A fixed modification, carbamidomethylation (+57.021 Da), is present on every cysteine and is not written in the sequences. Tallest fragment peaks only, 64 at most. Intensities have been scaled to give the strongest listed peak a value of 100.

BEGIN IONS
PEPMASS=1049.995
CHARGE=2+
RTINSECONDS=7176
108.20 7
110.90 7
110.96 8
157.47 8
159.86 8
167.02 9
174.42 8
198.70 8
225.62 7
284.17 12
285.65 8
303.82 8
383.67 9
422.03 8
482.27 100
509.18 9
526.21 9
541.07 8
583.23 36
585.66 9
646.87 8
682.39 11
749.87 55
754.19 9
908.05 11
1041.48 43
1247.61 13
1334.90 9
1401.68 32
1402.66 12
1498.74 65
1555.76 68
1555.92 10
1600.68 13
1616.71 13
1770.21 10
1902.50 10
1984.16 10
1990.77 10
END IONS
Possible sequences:
#1 GQGNWGPPGGEMTFSIPTHK as its M+1 isotope | strong, 90%
Calculated mass: 2096.9738 Da
Backbone bonds with an ion: 7 of 19
Protein match: Far upstream element-binding protein 2 (KHSRP, Q92945)
Precursor neutral mass: 2097.975 Da (M+1 peak)
Stretches of unproven order: G1-W5, P8-G9, G10-F14, S15-I16, P17-T18, H19-K20
Fragment ions: 284.17 [y2], 482.27 [y4], 682.39 [y6], 1247.61 [y11], 1401.68 [y13], 1498.74 [y14], 749.87 [y14++], 1555.76 [y15], 1616.71 [b16], 526.21 [b5-NH3], 583.23 [b6-NH3]

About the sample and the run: Material from Homo sapiens was analysed. Conditions of this sample: material: cells; strain: 143B.TK- and its rho0 derivative (mixed); method: SILAC labelling, Q Exactive; silac mix: rho0 cells versus parental 143B.TK- cells. Proteolysis was carried out with trypsin. Note that fragmentation was by HCD.